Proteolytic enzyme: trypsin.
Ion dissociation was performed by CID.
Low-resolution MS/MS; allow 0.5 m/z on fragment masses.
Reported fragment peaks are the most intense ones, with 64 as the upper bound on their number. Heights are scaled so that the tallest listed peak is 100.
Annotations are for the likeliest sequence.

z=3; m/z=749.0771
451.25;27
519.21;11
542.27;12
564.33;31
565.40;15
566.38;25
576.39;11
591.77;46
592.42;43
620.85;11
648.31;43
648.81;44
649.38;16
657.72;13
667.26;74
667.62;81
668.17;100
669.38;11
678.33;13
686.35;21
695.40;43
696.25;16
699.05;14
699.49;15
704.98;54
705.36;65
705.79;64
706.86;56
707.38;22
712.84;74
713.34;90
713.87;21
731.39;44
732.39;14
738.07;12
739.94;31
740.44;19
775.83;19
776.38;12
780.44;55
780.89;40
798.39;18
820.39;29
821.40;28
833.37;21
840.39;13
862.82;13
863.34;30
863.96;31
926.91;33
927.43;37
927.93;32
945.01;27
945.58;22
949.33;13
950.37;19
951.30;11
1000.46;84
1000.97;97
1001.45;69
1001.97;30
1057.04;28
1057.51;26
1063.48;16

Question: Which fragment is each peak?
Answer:
451.25  y1 +K(tmtpro)
566.38  y2 +D
695.40  y3 +E
707.38  y7++
780.44  y8++ +F
945.01  y11++ +DTL
686.35  b7
833.37  b8 +F
775.83  b12++
840.39  b13++ +E
678.33  y3-NH3 or y6++
696.25  y3 M+1

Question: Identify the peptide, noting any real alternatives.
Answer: DAAVDTLFGDLK(tmtpro)EDK(tmtpro) [almost certain, 99%]

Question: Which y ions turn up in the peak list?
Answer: y1, y2, y3, y7, y8 and y11.

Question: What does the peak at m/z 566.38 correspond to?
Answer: The peak at m/z 566.38 is assigned to y2, which represents the last 2 residues (DK), charge 1+.

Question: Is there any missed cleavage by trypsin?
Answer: Yes, 1; the enzyme did not cut after K12.

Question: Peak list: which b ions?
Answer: b7, b8, b12 and b13.